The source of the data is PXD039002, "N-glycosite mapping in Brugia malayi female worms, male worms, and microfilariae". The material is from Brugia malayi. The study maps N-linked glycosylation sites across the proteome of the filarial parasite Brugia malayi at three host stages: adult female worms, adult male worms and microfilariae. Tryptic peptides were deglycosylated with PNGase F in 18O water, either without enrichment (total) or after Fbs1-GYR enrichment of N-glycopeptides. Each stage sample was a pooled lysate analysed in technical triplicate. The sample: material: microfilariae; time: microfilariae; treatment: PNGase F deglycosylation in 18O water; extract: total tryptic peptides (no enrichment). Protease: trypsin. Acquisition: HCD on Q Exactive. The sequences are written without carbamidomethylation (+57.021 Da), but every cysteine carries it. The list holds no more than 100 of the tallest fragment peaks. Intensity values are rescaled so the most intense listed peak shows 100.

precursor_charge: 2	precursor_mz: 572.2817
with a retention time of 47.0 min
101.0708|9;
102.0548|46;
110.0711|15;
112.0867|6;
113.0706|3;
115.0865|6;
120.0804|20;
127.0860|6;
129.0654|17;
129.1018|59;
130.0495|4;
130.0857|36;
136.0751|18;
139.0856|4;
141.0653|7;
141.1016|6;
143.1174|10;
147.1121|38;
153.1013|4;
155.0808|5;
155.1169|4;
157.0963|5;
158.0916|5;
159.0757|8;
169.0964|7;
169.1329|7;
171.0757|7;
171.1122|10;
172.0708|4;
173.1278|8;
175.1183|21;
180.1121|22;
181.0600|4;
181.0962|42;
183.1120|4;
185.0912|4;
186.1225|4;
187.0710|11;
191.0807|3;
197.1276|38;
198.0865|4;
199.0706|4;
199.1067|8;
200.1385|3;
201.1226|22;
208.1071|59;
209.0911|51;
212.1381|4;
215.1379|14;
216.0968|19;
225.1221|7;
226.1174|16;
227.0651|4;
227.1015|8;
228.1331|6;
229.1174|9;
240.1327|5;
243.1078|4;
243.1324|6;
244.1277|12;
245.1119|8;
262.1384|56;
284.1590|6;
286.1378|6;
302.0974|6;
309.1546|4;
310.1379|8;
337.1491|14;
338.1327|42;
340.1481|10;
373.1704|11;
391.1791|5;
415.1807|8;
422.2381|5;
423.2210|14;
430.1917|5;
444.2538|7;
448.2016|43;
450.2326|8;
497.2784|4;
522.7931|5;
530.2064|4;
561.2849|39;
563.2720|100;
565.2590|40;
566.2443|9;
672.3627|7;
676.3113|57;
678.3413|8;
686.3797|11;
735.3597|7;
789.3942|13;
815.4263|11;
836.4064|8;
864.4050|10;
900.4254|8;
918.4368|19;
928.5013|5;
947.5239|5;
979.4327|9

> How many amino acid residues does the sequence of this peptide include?
Peptide length = 10 residues.

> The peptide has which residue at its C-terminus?
Lysine, symbol K.

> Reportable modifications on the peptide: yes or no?
None.

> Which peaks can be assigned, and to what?
a1 at 101.07, Imm-E at 102.05, y1-H2O at 129.10, y1-NH3 at 130.09, internal LG-CO at 143.12, y1 at 147.11, internal GE-CO at 159.08, internal LG at 171.11, internal GE at 187.07, internal PE-CO at 199.11, internal ID-CO at 201.12, b2-H2O at 208.11, b2-NH3 at 209.09, internal EI-CO at 215.14, internal EI-H2O at 225.12, b2 at 226.12, internal PE at 227.10, internal ID at 229.12, internal EI at 243.13, y2-H2O at 244.13, y2-NH3 at 245.11, y2 at 262.14, internal DLG at 286.14, internal GED at 302.10, b3-H2O at 337.15, b3-NH3 at 338.13, y3-H2O at 373.17, y3 at 391.18, internal DLGE at 415.18, y4-H2O at 430.19, y4 at 448.20, b4-H2O at 450.23, y5 at 561.28, p-H2O²⁺ at 563.27, b5-H2O at 565.26, b5-NH3 at 566.24, y6 at 676.31, b6-H2O at 678.34, b7-H2O at 735.36, y7 at 789.39, b8-H2O at 864.41, y8-H2O at 900.43, y8 at 918.44, b9-H2O at 979.43

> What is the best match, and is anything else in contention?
{"QPEIDLGEDK": "confident"}

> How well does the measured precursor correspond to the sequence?
Against the calculated m/z of 572.2800, the error is +2.9 ppm.